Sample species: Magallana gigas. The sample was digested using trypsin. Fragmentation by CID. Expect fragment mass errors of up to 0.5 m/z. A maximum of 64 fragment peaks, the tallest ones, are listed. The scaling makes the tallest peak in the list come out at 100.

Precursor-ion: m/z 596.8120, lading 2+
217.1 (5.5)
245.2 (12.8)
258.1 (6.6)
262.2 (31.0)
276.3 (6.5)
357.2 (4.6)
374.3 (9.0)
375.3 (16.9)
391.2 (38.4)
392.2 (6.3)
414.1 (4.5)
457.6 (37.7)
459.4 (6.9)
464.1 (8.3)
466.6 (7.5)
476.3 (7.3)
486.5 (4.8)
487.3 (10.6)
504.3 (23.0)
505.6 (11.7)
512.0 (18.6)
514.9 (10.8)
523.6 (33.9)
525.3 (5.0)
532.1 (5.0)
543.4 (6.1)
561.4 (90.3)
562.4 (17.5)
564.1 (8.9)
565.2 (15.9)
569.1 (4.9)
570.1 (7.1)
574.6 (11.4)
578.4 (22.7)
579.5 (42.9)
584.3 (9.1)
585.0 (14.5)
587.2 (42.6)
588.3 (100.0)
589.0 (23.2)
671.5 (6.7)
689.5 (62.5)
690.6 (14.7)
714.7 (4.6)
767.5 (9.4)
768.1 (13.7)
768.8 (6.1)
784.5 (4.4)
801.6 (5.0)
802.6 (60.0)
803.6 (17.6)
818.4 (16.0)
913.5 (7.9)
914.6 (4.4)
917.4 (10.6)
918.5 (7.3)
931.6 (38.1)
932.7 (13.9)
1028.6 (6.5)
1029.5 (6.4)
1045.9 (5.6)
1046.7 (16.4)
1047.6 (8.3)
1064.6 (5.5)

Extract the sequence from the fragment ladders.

Neutral precursor mass: 1191.609 Da, from m/z 596.8120 at charge 2+.

y series read C-terminus first; origin at water plus a proton (19.018):
y2 276.3: +257.3 = a gap consistent with A + W, or E + K/Q, or R + T
y3 375.3: +99.0 = V
y ion 561.4: +186.1 = a gap consistent with W, or A + D, or E + G, or S + V
y ion 689.5: +128.1 = K/Q
y ion 802.6: +113.1 = L/I
y ion 931.6: +129.0 = E
From the final y ion to the full peptide (MH+): 261.0 = a gap consistent with F + N, or M(+15.99) + N

b series, N-terminal end first, starting from the mass of a proton (1.007):
b2 262.2: +261.2 = a gap consistent with F + N, or M(+15.99) + N
b3 391.2: +129.0 = E
b ion 818.4: +427.2 = an unresolved gap
b ion 917.4: +99.0 = V
b ion 1046.7: +129.3 = E
Step from the final b ion to the whole peptide (MH+ - H2O): 127.9 = K/Q

So far the sequence reads {261.2}EL(K/Q){186.1}VE(K/Q), with masses in place of the unread parts. Any L could be I.

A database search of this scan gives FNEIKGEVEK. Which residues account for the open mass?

261.2 Da is FN, whose residues add up to 261.111.
186.1 Da is GE, whose residues add up to 186.064.
The whole peptide comes to 1191.614 Da, against 1191.609 measured.

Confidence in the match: 99%
Fragment annotation: y5 at 561.4, y6 at 689.5, y7 at 802.6, b3 at 391.2, y8 at 931.6, y9 2+ at 523.6, b2 at 262.2, y4 or b4 at 504.3, y7 M+1 at 803.6, y5 M+1 at 562.4, y3 at 375.3, b9 at 1046.7, b7 at 818.4, y6 M+1 at 690.6, y8 M+1 at 932.7, b2-NH3 at 245.2, y4-NH3 or b4-NH3 at 487.3, b8 at 917.4, b3-NH3 at 374.3, b9 M+1 at 1047.6, y8-H2O at 913.5, a4 at 476.3, b8 M+1 at 918.5, y2-H2O at 258.1, y2 at 276.3, b3 M+1 at 392.2, y5-H2O at 543.4, y3-H2O at 357.2, y7-H2O at 784.5